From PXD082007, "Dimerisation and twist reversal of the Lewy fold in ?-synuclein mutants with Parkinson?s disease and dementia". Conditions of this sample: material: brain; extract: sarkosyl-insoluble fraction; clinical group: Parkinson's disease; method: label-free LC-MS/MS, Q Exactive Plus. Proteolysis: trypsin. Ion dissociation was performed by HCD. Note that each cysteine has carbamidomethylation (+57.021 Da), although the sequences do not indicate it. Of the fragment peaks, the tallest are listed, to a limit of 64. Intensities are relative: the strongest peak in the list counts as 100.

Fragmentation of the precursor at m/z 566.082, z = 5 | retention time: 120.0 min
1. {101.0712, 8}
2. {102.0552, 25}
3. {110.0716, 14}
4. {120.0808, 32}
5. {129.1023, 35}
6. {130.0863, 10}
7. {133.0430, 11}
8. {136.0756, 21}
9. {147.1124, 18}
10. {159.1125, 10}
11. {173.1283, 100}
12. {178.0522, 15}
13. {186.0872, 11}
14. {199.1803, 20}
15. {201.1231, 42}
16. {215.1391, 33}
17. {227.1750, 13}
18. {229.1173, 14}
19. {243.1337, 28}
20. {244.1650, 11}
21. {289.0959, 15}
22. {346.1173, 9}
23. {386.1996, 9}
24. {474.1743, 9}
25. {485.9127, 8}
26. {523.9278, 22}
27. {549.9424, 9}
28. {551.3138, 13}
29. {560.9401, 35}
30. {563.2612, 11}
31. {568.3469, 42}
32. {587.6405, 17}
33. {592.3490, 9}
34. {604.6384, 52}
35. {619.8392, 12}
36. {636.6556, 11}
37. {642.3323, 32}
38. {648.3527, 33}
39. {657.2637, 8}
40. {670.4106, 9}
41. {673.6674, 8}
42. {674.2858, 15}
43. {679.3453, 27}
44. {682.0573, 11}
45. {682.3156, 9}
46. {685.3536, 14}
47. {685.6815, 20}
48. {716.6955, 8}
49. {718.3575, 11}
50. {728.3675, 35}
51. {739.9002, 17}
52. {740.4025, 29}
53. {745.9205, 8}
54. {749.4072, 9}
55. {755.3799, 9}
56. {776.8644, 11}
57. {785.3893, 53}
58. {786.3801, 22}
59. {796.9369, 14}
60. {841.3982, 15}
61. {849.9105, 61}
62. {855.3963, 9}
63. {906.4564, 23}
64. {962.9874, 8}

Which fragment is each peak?
147.11,y1 +K
551.31,y9(2+)
619.84,y10(2+) +H
648.35,y11(2+) +G
728.37,y12(2+) +C
485.91,y12(3+)
785.39,y13(2+) +N
523.93,y13(3+)
849.91,y14(2+) +E
906.46,y15(2+) +L
604.64,y15(3+)
962.99,y16(2+) +L
642.33,y16(3+)
685.35,y17(3+) +E
201.12,b2 +SI
386.20,b4 +AN
674.29,b6 +CQ
129.10,y1-H2O
130.09,y1-NH3
776.86,y13-NH3(2+)
841.40,y14-NH3(2+)
657.26,b6-NH3
173.13,a2
244.17,a3
186.09,internal AN
199.18,internal LL-CO
215.14,internal EL-CO
227.18,internal LL
229.12,internal VE
243.13,internal EL
289.10,internal CQ
346.12,internal ANC
474.17,internal ANCQ
101.07,immonium Q
102.06,immonium E
110.07,immonium H
133.04,immonium C(cam)

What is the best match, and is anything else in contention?
SIANCQVELLENCGHSVVMERPRK
Match confidence: almost certain, 99%
Competing matches: -

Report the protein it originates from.
Monoacylglycerol lipase ABHD6 (ABHD6, Q9BV23), residues 292 to 315.

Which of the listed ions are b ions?
b2, b4 and b6.

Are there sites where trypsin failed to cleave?
1 altogether: after R23.